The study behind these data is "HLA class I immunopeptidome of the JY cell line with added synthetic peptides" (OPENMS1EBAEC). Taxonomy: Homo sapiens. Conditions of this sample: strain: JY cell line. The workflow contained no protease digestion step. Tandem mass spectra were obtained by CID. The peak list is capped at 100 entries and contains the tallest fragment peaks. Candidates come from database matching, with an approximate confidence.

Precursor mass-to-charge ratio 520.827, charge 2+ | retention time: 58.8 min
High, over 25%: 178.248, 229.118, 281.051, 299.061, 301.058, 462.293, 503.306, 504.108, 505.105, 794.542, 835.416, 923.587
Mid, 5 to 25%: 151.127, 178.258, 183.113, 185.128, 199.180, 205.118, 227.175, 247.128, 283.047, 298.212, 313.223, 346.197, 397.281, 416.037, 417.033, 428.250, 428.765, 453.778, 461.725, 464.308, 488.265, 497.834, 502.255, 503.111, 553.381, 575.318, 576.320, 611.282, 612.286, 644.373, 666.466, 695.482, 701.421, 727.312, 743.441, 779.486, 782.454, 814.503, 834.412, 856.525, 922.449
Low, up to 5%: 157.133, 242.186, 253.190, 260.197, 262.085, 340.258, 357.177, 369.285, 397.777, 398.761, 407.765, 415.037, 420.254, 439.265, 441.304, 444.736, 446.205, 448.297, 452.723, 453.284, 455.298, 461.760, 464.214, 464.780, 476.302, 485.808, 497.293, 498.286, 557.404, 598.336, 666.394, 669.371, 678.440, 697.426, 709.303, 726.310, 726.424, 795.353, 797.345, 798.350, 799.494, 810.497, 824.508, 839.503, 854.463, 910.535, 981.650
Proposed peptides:
* ALLVRLQEV (confidence 0.99)
Modified residues: none
Elemental formula: C47H85N13O13
Backbone bonds with an ion: 6 of 8
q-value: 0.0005
Source protein: Integrin beta-7 (ITGB7, P26010)
Taxon: Homo sapiens
Observed mass: 1039.639 Da
Ion assignments: 157.13: a2, 185.13: b2, 229.12: y2-H2O, 247.13: y2, 298.21: b3, 357.18: y3-H2O, 369.29: a4, 397.28: b4, 420.25: y7-NH3(2+), 428.77: y7(2+), 453.28: b8-H2O(2+), 453.78: b8-NH3(2+), 476.30: y8-H2O(2+), 553.38: b5, 644.37: y5, 666.47: b6, 743.44: y6, 839.50: y7-NH3, 856.53: y7